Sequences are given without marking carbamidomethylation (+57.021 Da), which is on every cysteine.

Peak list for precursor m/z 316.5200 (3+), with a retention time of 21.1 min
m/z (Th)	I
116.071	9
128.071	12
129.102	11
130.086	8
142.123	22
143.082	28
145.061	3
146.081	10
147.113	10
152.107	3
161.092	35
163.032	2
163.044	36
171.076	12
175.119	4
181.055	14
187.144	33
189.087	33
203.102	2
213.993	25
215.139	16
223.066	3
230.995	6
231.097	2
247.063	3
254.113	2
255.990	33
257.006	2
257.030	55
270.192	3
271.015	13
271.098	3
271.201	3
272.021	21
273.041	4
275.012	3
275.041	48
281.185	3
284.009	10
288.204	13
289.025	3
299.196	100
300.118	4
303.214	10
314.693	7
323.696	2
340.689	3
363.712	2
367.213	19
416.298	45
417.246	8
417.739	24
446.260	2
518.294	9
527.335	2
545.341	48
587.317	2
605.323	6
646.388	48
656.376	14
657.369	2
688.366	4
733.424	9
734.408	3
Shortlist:
1. ITSTEIRK, probability 0.90
PTMs: none
Monoisotopic mass: 946.5447 Da
Precursor error: -6.9 ppm
Matched intensity: 31%
Bonds covered: 7 of 7
Organism: Homo sapiens
Marked peaks:
m/z 147.113: y(1)
m/z 303.214: y(2)
m/z 416.298: y(3)
m/z 545.341: y(4)
m/z 646.388: y(5)
m/z 323.696: y(5)^2
m/z 733.424: y(6)
m/z 367.213: y(6)^2
m/z 417.739: y(7)^2
m/z 215.139: b(2)
m/z 129.102: y(1)-H2O
m/z 130.086: y(1)-NH3
m/z 527.335: y(4)-H2O
m/z 314.693: y(5)-H2O^2
m/z 187.144: a(2)

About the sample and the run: In terms of species, the sample is from Homo sapiens. Proteins were cut into peptides with trypsin. Peptides were fragmented with HCD.